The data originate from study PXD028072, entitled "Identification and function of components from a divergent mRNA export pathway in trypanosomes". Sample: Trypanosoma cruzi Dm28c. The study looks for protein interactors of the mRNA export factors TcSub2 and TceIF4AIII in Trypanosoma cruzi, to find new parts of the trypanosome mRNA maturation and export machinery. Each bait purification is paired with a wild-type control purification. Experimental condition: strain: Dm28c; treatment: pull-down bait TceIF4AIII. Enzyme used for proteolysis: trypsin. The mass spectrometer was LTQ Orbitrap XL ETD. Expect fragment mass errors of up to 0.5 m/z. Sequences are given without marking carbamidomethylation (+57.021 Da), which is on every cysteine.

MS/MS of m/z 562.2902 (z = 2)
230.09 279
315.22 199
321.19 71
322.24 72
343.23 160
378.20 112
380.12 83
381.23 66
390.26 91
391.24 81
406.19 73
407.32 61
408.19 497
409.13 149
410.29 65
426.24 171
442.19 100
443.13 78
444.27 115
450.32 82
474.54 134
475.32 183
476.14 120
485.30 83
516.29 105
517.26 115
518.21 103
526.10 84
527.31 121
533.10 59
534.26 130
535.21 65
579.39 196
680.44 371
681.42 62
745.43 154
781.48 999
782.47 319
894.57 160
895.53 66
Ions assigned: b3 at 230.09, a4 at 315.22, y2 at 322.24, b4 at 343.23, b5-H2O at 426.24, b5 at 444.27, y3 at 450.32, b6-H2O at 527.31, y4 at 579.39, y5 at 680.44, y5 isotope at 681.42, y6 at 781.48, y6 isotope at 782.47, y7 at 894.57, y7 isotope at 895.53
Best candidate: TGAITTEQFR
Certainty: near certain
Calculated mass: 1122.5669 Da | Mass error: -1.0 ppm | Bond coverage: 6 of 9 | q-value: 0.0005 | Precursor neutral mass: 1122.566 Da